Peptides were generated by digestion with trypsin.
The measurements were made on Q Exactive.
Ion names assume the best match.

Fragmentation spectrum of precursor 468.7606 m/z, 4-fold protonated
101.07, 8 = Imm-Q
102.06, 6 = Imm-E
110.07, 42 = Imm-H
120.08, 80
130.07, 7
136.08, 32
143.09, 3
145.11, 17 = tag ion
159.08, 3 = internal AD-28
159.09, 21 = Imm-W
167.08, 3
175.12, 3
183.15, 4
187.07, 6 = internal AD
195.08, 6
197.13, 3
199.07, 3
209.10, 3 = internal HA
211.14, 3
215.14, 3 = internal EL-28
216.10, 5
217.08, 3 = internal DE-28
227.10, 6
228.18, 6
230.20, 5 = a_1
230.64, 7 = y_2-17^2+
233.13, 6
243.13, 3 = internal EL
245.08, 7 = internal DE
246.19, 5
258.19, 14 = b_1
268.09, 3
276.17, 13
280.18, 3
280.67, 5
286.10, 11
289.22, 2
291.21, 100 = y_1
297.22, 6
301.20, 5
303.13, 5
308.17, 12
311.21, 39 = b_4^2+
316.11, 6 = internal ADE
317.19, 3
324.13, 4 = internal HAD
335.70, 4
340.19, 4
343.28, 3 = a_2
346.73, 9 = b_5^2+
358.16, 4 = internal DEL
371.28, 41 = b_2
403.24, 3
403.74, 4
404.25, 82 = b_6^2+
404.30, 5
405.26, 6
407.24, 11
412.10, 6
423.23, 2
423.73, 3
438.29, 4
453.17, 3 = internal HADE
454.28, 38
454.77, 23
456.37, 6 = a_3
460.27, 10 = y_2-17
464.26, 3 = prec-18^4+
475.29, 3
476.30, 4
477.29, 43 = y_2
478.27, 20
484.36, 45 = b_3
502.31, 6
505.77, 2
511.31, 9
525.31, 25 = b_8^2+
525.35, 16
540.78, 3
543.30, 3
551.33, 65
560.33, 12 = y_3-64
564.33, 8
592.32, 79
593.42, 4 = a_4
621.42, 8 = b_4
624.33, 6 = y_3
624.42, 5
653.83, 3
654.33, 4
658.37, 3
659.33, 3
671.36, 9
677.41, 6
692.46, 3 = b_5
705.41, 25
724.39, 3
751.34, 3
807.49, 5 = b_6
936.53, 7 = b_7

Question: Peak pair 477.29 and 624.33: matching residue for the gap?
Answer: With a residue mass of 147.04, methionine (M) with oxidation matches the gap of 147.04.

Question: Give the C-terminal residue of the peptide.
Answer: Lysine (K).

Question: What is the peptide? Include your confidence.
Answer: [iTRAQ4plex]-LIIHADELAQM[Oxidation]WK[iTRAQ4plex]
ID confidence: 0.99
Not ruled out: nothing close

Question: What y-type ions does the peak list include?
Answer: y1, y2 and y3.